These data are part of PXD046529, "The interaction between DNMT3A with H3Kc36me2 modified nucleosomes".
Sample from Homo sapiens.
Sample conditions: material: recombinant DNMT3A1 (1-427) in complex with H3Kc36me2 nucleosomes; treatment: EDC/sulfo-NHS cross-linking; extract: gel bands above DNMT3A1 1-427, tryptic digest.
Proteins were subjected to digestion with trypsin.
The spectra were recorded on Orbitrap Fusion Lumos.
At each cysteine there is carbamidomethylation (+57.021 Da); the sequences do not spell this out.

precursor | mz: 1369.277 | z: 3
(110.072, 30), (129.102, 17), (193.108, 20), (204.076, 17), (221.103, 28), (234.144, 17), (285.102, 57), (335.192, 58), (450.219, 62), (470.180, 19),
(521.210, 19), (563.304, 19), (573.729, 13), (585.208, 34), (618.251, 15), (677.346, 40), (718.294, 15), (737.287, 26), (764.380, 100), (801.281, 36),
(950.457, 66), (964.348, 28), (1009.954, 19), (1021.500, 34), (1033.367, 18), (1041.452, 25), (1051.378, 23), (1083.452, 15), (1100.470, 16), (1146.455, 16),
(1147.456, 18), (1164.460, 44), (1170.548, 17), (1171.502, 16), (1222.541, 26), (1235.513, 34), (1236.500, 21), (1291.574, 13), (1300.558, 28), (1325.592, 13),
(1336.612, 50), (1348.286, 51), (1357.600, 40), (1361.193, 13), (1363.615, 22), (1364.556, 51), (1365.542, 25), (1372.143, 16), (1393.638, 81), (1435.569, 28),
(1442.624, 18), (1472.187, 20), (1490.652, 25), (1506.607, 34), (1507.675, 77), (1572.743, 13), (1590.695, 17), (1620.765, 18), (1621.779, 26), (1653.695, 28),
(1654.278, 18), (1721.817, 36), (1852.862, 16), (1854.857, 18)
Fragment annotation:
ion	m/z
y2 +SK	234.14
y3 +T	335.19
y4 +D	450.22
y5 +I	563.30
y6 +N	677.35
y7 +S	764.38
y8 +W	950.46
y9 +A	1021.50
y11 +PW(diox)	1336.61
y12 +G	1393.64
y13 +N	1507.68
y14 +I	1620.77
y15 +T	1721.82
y16 +M	1852.86
b2 +HM(ox)	285.10
b4 +NA	470.18
b5 +D	585.21
b7 +TD	801.28
b8 +Y	964.35
b9 +S	1051.38
b10 +I	1164.46
b11 +A	1235.51
b11++	618.25
b12 +E	1364.56
b13 +A	1435.57
b13++	718.29
b14 +A	1506.61
b15 +F	1653.70
b19++	1041.45
y1-H2O	129.10
y10-NH3	1222.54
y13-NH3	1490.65
b2-CH4SO	221.10
b5-CH4SO	521.21
b7-CH4SO	737.29
b9-H2O	1033.37
b10-CH4SO	1100.47
b10-H2O	1146.46
b10-H2O++	573.73
b11-CH4SO	1171.50
b14-CH4SO	1442.62
b20-NH3++	1083.45
b24-NH3++	1291.57
p-NH3+++	1363.62
immonium H	110.07
b10-H2O isotope	1147.46
y14 isotope	1621.78
Top candidate: HM(ox)NADTDYSIAEAAFNKGETAMTINGPW(diox)AWSNIDTSK
Confidence in the match: 85%
Other candidates: none
Molecular formula: C176H261N47O63S2 | Monoisotopic mass: 4104.8106 Da | Explained intensity: 80% | Backbone bonds with an ion: 27 of 36 | Order not shown by the fragments: H1-M2, N3-A4, T6-D7, N16-E19, T20-A21, P27-W28, S36-K37